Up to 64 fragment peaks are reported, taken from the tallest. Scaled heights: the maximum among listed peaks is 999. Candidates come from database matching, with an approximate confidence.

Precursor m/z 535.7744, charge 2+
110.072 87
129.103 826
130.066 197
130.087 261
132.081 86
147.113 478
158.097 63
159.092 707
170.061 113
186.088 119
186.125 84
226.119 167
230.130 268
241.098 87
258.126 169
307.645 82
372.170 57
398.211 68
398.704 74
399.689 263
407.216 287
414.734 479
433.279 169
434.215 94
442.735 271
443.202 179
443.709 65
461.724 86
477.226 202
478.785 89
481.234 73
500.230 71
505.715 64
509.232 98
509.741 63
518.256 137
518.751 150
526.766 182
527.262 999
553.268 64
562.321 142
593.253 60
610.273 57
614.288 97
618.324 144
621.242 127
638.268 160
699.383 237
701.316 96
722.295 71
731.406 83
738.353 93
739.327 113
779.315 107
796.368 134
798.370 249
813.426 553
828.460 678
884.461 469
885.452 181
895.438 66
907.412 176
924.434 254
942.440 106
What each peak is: 147.11 = y1 | 433.28 = y4 | 562.32 = y5 | 699.38 = y6 | 813.43 = y7 | 407.22 = y7²⁺ | 884.46 = y8 | 442.74 = y8²⁺ | 258.13 = b2 | 372.17 = b3 | 509.23 = b4 | 638.27 = b5 | 739.33 = b6 | 924.43 = b8 | 129.10 = y1-H2O | 130.09 = y1-NH3 | 398.21 = y7-H2O²⁺ | 398.70 = y7-NH3²⁺ | 621.24 = b5-NH3 | 722.30 = b6-NH3 | 779.32 = b7-NH3 | 907.41 = b8-NH3 | 230.13 = a2 | 481.23 = a4 | 610.27 = a5 | 526.77 = precursor-H2O²⁺ | 527.26 = precursor-NH3²⁺ | 186.13 = internal-GK | 110.07 = imm(H) | 159.09 = imm(W)
Candidate: WANHETGKK (0.99)
Calculated mass: 1069.5305 Da | Mass error: +3.5 ppm | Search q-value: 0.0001 | Source protein: Flavorubredoxin (SAMN02745219_01640, A0A1M6G5M6) | Neutral mass: 1069.534 Da | Order taken from the database: G7-K8
Probable second peptide in the scan: ANSPSHGGMGR, charge 2, m/z 535.75; its peaks: 186.09 = b2 | 477.23 = y5 | 614.29 = y6 | 701.32 = y7 | 798.37 = y8

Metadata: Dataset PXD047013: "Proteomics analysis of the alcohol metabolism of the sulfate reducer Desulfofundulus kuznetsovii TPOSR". Organism of origin: Desulfofundulus sp. TPOSR. The sample: strain: TPOSR (DSM 110707); genome: GCF_011393055.1; material: cells; treatment: lactate (20 mM) as electron donor; time: mid-exponential phase. Digested with trypsin. Note that the data were acquired on Orbitrap Exploris 480 with HCD fragmentation.